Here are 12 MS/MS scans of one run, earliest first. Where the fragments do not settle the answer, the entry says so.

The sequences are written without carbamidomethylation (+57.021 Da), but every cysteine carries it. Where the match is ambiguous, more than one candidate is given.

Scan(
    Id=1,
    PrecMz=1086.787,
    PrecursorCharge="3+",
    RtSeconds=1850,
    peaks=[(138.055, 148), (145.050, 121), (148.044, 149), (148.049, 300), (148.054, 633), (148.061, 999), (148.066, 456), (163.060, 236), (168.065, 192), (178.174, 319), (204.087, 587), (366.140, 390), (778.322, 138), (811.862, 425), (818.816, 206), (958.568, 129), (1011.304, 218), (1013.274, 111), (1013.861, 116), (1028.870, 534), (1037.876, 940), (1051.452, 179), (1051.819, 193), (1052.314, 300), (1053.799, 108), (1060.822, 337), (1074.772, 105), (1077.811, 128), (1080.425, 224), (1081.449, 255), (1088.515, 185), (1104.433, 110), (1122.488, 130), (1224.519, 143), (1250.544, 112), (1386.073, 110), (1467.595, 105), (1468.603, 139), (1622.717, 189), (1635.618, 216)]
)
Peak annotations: 778.322 [y7+], 1051.452 [y10+], 1122.488 [y11+], 1250.544 [y12+], 1622.717 [y16+], 811.862 [y16++], 1635.618 [b15+]
Top candidate: TETSSNHSQESGCETPSSTQASSVNGTDDEK with an M+1 precursor
P(correct): 0.55
Neutral mass: 3257.339 Da (M+1 peak)

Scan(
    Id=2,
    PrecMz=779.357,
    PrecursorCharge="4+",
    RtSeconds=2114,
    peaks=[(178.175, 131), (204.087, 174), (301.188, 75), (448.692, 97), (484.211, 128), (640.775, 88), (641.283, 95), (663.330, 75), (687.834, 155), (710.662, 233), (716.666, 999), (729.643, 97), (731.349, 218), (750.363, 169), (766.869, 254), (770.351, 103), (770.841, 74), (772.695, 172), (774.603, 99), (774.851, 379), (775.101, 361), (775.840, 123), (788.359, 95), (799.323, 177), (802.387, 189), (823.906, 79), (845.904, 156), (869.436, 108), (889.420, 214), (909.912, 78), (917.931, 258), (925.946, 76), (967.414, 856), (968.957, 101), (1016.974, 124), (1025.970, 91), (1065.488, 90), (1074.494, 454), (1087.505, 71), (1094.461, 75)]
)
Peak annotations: 687.834 [y13++], 731.349 [y14++], 766.869 [y15++], 802.387 [y16++], 845.904 [y17++], 889.420 [y18++], 917.931 [y19++], 1025.970 [y21++], 1074.494 [y22++], 716.666 [y22+++], 772.695 [y24+++], 799.323 [b7+], 448.692 [b8++], 967.414 [b9+], 484.211 [b9++], 640.775 [b12++], 1065.488 [y22-H2O++], 869.436 [b9-H3PO4+], 774.851 [precursor-H2O++++], 775.101 [precursor-NH3++++]
Top candidate: KLSSSES(ph)PAPDTGSSAASGEADTSRPGTQQK
P(correct): 0.35
Could also be: KLSSS(ph)ESPAPDTGSSAASGEADTSRPGTQQK, probability 0.20; KLSS(ph)SESPAPDTGSSAASGEADTSRPGTQQK, probability 0.15; KLS(ph)SSESPAPDTGSSAASGEADTSRPGTQQK, probability 0.15
Too few site-determining ions to place the modification firmly.
Protein match: Kinesin-like protein KIF21A (Kif21a, Q9QXL2) | Neutral mass: 3113.399 Da

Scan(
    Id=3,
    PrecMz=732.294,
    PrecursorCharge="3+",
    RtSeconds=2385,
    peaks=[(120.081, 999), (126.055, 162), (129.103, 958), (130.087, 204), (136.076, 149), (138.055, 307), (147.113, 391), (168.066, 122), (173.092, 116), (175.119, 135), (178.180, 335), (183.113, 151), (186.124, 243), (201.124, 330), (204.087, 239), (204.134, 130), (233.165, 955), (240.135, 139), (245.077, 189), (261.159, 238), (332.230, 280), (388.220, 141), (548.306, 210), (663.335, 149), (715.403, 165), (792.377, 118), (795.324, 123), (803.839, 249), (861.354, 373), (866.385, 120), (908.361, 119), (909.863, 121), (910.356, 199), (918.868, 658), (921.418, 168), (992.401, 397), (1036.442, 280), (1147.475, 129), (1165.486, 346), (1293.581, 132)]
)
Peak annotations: 147.113 [y1+], 332.230 [y3+], 548.306 [y5+], 663.335 [y6+], 792.377 [y7+], 921.418 [y8+], 1036.442 [y9+], 1165.486 [y10+], 1293.581 [y11+], 261.159 [b2+], 129.103 [y1-H2O+], 130.087 [y1-NH3+], 1147.475 [y10-H2O+], 803.839 [y14-H3PO4++], 861.354 [y15-H3PO4++], 918.868 [y16-H3PO4++], 992.401 [y17-H3PO4++], 233.165 [a2+], 186.124 [internal GK], 245.077 [internal DE], 120.081 [imm F]
Top candidate: LFDDS(ph)DEKEDEEDTDGKK
P(correct): 0.95
Elemental formula: C86H132N21O44P | Protein match: 17S U2 SnRNP complex component HTATSF1 (Htatsf1, Q8BGC0) | Neutral mass: 2193.860 Da

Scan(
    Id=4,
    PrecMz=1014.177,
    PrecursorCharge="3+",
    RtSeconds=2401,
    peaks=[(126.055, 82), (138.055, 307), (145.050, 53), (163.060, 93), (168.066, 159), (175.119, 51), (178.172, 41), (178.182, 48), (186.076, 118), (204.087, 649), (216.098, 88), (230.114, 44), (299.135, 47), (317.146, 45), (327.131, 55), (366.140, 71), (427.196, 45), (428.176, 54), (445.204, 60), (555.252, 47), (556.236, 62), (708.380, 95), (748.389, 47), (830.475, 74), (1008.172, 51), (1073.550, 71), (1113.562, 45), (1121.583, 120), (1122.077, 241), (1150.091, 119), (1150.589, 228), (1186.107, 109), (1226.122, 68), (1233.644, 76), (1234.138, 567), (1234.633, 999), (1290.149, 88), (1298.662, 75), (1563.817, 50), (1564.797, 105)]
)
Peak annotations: 175.119 [y1+], 708.380 [y7+], 1564.797 [y16+], 1073.550 [y21++], 1122.077 [y22++], 1150.589 [y23++], 1186.107 [y24++], 1234.633 [y25++], 1298.662 [y26++], 230.114 [b2+], 317.146 [b3+], 445.204 [b4+], 1113.562 [y22-NH3++], 1226.122 [y25-NH3++], 1290.149 [y26-NH3++], 299.135 [b3-H2O+], 427.196 [b4-H2O+], 428.176 [b4-NH3+], 555.252 [b5-H2O+], 556.236 [b5-NH3+], 1008.172 [precursor-H2O+++], 216.098 [internal SQ]
Top candidate: QTSQQPAGPPAQ(deam)QRPPPQ(deam)GGPPQPGPGPQR
P(correct): 0.20
Could also be: QTSQQPAGPPAQQ(deam)RPPPQ(deam)GGPPQPGPGPQR, probability 0.20; QTSQQPAGPPAQ(deam)QRPPPQGGPPQ(deam)PGPGPQR, probability 0.15; QTSQQPAGPPAQQ(deam)RPPPQGGPPQ(deam)PGPGPQR, probability 0.15
Too few site-determining ions to place the modification firmly.
Neutral mass: 3039.509 Da

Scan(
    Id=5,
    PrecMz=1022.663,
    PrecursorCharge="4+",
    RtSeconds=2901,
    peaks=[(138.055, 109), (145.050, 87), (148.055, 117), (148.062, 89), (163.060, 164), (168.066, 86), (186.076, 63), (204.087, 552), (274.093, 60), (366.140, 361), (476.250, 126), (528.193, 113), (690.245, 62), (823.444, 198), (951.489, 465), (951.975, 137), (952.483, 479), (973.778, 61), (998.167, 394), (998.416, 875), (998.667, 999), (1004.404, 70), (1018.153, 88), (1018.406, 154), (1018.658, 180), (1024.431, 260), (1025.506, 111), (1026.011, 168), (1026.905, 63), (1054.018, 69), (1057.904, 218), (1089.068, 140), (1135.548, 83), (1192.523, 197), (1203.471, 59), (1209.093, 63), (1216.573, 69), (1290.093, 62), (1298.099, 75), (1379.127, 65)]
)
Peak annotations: 823.444 [y9+], 951.489 [y10+], 476.250 [y10++], 1203.471 [y31+++], 1089.068 [b27+++], 998.167 [precursor-H3PO4++++], 1018.153 [precursor-H2O++++], 1018.406 [precursor-NH3++++], 998.416 [precursor-H3PO4++++ M+1], 998.667 [precursor-H3PO4++++ M+2], 1018.658 [precursor-NH3++++ M+1]
Top candidate: AAEAHPQDDHVEEECFHDCSAS(ph)FEEEQPGAHVAGSK
P(correct): 0.15
Could also be: AAEAHPQDDHVEEECFHDCS(ph)ASFEEEQPGAHVAGSK, probability 0.15
Too few site-determining ions to place the modification firmly.
Neutral mass: 4086.623 Da

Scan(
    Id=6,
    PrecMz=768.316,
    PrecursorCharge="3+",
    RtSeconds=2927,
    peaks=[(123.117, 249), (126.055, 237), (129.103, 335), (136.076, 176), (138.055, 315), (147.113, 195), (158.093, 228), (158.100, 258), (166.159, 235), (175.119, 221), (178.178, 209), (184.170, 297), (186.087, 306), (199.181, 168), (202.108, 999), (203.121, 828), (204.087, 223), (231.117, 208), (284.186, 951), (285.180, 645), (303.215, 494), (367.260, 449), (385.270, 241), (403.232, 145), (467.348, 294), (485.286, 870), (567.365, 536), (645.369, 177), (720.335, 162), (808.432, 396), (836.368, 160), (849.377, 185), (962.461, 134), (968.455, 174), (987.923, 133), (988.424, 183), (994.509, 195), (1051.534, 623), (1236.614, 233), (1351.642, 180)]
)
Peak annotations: 147.113 [y1+], 403.232 [y4+], 720.335 [y7+], 849.377 [y8+], 962.461 [y9+], 231.117 [b2+], 129.103 [y1-H2O+], 836.368 [y16-H3PO4++], 987.923 [y19-H3PO4++], 203.121 [a2+], 988.424 [y19-H3PO4++ M+1]
Top candidate: MVSSEGSTES(ph)EHLEGMEAGQK
P(correct): 0.40
Could also be: MVSSEGS(ph)TESEHLEGMEAGQK, probability 0.25; MVSSEGST(ph)ESEHLEGMEAGQK, probability 0.15
Too few site-determining ions to place the modification firmly.
Protein match: Liprin-alpha-2 (Ppfia2, Q8BSS9) | Neutral mass: 2301.926 Da

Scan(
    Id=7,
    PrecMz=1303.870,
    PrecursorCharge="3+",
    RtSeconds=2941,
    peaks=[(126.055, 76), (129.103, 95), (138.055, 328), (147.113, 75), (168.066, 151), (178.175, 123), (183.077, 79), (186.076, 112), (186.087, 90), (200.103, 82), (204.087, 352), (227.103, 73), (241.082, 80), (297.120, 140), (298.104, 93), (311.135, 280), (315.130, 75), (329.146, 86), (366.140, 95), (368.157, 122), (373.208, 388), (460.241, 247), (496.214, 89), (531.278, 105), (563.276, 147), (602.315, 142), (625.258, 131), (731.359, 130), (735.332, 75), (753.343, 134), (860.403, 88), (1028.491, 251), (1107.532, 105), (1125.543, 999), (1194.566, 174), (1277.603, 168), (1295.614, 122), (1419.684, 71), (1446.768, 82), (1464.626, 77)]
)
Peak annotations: 147.113 [y1+], 373.208 [y3+], 460.241 [y4+], 531.278 [y5+], 602.315 [y6+], 731.359 [y7+], 860.403 [y8+], 1028.491 [y10+], 1125.543 [y11+], 563.276 [y11++], 1464.626 [y14+], 329.146 [b3+], 129.103 [y1-H2O+], 1107.532 [y11-H2O+], 1194.566 [y12-H3PO4+], 1295.614 [y13-H3PO4+], 183.077 [b2-H2O+], 311.135 [b3-H2O+], 368.157 [b4-H2O+], 496.214 [b5-H2O+], 625.258 [b6-H2O+], 186.087 [internal QG], 200.103 [internal AQ], 227.103 [internal PE], 297.120 [internal GQE-H2O], 315.130 [internal GQE]
Top candidate: EAQGQEGEEAEEGEEKEEEEGAAATS(ph)PPAEEAASPEK
P(correct): 0.90
Elemental formula: C154H238N41O76P | Protein match: Neurofilament heavy polypeptide (Nefh, P19246) | Neutral mass: 3908.588 Da

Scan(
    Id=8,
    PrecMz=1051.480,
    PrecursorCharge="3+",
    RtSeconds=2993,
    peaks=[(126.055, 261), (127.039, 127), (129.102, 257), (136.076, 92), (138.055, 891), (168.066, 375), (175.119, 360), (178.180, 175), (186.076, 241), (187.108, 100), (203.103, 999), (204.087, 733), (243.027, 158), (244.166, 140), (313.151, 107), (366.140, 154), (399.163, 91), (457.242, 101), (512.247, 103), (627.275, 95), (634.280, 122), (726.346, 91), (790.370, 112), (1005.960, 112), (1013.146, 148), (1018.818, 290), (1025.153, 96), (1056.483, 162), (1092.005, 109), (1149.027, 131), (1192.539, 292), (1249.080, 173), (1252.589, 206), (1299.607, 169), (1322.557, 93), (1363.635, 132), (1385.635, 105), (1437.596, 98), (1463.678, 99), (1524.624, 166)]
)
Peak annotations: 175.119 [y1+], 627.275 [y5+], 726.346 [y6+], 457.242 [b5+], 1005.960 [y20-H3PO4++], 1056.483 [y21-H3PO4++], 1092.005 [y22-H3PO4++], 1149.027 [y23-H3PO4++], 1192.539 [y24-H3PO4++], 1249.080 [y25-H3PO4++], 1299.607 [y26-H3PO4++], 1363.635 [y28-H3PO4++], 1463.678 [y30-H3PO4++], 1018.818 [precursor-H3PO4+++], 136.076 [imm Y]
Top candidate: KAEGATLSNATGAVESTSQAGDRGS(ph)VSSYDR
P(correct): 0.30
Could also be: KAEGATLSNATGAVES(ph)TSQAGDRGSVSSYDR, probability 0.20; KAEGATLSNATGAVESTS(ph)QAGDRGSVSSYDR, probability 0.20; KAEGATLSNATGAVEST(ph)SQAGDRGSVSSYDR, probability 0.10
Too few site-determining ions to place the modification firmly.
Protein match: Protein kinase C and casein kinase substrate in neurons protein 1 (Pacsin1, Q61644) | Neutral mass: 3151.418 Da

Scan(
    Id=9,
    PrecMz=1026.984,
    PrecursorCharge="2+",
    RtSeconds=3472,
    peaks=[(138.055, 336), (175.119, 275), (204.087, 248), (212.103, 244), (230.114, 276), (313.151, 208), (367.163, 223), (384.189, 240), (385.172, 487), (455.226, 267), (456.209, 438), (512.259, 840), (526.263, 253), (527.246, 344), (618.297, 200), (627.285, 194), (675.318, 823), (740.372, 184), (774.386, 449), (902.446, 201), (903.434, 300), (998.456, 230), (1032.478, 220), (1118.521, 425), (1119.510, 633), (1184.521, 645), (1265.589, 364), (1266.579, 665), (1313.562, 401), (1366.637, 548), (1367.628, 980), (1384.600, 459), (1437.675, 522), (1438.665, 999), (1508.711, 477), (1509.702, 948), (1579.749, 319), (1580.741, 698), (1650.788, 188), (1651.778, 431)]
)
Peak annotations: 175.119 [y1+], 618.297 [y8+], 675.318 [y9+], 774.386 [y10+], 903.434 [y11+], 1032.478 [y12+], 1119.510 [y13+], 1266.579 [y14+], 1367.628 [y15+], 1438.665 [y16+], 1509.702 [y17+], 1580.741 [y18+], 1651.778 [y19+], 230.114 [b2+], 212.103 [b2-H2O+], 313.151 [b3-H2O+], 384.189 [b4-H2O+], 385.172 [b4-NH3+], 455.226 [b5-H2O+], 456.209 [b5-NH3+], 526.263 [b6-H2O+], 527.246 [b6-NH3+]
Top candidate: QTTAAAAATFSEQ(deam)VGGGSGGAGR
P(correct): 0.98
Elemental formula: C83H133N27O34 | Neutral mass: 2051.953 Da

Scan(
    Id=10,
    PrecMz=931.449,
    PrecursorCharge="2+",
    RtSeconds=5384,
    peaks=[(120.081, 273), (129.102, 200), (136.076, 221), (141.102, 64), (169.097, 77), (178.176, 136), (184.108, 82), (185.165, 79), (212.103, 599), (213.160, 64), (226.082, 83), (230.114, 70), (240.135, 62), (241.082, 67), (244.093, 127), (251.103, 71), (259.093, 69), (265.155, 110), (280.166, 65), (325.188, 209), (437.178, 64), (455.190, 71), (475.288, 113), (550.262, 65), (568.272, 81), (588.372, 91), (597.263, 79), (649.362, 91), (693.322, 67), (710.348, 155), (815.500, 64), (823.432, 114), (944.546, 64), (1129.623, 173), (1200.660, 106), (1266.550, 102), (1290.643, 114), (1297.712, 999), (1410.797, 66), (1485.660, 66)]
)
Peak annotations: 265.155 [y2+], 1266.550 [b11+], 120.081 [imm F], 136.076 [imm Y]
Top candidate: SKDVVDYSEENFAIVF
P(correct): 0.60
Neutral mass: 1860.883 Da

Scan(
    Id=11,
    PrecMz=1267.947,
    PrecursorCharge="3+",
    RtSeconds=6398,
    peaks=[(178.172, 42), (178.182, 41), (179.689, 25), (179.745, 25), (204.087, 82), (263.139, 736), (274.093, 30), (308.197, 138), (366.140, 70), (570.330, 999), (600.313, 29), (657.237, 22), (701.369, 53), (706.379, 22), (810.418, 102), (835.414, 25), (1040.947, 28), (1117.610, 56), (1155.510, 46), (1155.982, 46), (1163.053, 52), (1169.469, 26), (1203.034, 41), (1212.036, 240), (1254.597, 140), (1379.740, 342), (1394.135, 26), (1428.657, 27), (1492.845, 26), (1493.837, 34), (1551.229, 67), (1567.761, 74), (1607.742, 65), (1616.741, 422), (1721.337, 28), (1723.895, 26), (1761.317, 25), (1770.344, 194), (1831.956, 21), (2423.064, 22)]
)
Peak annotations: 263.139 [y2+], 570.330 [y5+], 701.369 [y6+], 1379.740 [y14+], 600.313 [b5+], 1254.597 [b11+], 1428.657 [b13+], 2423.064 [b22+], 1212.036 [b22++], 1394.135 [b26++], 1551.229 [b30++], 1616.741 [b31++], 1770.344 [b34++], 1163.053 [b22-H3PO4++], 1203.034 [b22-H2O++], 1567.761 [b31-H3PO4++], 1607.742 [b31-H2O++], 1721.337 [b34-H3PO4++], 1761.317 [b34-H2O++], 308.197 [internal PPL]
Top candidate: SQQQKPEEEAVSSSQS(ph)PTATEIPGPLGSGLMPPLPF
P(correct): 0.60
Could also be: SQQQKPEEEAVSSS(ph)QSPTATEIPGPLGSGLMPPLPF, probability 0.10; SQQQKPEEEAVSSSQSPT(ph)ATEIPGPLGSGLMPPLPF, probability 0.05; SQQQKPEEEAVSSSQSPTAT(ph)EIPGPLGSGLMPPLPF, probability 0.05
Too few site-determining ions to place the modification firmly.
Protein match: Reticulon-1 (Rtn1, Q8K0T0) | Neutral mass: 3800.819 Da

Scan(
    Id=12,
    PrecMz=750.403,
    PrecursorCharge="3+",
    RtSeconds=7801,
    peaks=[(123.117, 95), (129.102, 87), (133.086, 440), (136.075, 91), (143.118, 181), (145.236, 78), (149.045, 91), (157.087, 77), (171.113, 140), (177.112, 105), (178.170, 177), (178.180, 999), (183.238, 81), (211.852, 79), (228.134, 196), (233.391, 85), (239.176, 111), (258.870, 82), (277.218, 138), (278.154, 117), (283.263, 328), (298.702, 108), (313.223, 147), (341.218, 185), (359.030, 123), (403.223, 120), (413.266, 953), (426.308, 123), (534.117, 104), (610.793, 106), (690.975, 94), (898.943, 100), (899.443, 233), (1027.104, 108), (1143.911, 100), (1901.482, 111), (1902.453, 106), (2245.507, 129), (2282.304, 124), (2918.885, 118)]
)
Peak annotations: 278.154 [y2+], 171.113 [b2+], 228.134 [b3+], 341.218 [b4+], 129.102 [y1-H2O+], 143.118 [a2+], 313.223 [a4+]
Top candidate: GIGLIPTVNSPGHMDAILNAMK
P(correct): 0.25
Could also be: NIIN(deam)SQEGVAVSANNISPVPPK, probability 0.10; NIINSQEGVAVSANNISPVPPK with an M+1 precursor, probability 0.05; NIINSQEGVAVSANN(deam)ISPVPPK, probability 0.05
Neutral mass: 2248.187 Da

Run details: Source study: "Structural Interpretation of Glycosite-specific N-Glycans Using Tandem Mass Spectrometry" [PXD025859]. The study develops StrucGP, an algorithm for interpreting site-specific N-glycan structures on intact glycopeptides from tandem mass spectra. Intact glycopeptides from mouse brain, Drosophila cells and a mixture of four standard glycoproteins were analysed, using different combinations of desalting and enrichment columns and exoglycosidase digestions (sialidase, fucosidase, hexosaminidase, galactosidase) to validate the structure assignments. Experimental condition: organism: Mus musculus; material: brain; treatment: hexosaminidase. Protease: trypsin. The instrument was Orbitrap Fusion Lumos, and the fragmentation method was HCD.